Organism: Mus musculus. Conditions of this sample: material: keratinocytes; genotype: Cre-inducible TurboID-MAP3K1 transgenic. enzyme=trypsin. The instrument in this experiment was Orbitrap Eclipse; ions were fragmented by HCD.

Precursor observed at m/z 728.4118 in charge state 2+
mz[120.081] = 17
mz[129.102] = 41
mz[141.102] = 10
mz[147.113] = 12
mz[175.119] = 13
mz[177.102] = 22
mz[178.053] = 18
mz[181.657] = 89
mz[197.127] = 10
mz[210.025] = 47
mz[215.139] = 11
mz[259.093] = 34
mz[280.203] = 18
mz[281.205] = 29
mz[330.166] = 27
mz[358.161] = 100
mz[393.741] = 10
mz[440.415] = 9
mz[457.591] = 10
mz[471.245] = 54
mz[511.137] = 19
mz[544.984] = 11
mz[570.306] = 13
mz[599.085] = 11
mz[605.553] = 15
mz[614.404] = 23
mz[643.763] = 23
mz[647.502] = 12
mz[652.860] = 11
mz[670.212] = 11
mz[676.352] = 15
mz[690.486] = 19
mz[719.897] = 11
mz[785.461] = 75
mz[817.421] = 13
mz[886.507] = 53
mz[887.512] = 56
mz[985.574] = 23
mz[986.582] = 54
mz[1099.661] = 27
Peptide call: (fo)-TEVLVTPAGVASKR
Match probability: 35%
Could also be: anything else [65%]
Peak identities:
175.119  y1
259.093  b2
330.166  a3
358.161  b3
471.245  b4
570.306  b5
719.897  prec-NH3^2
785.461  y8
886.507  y9
887.512  y9+i
985.574  y10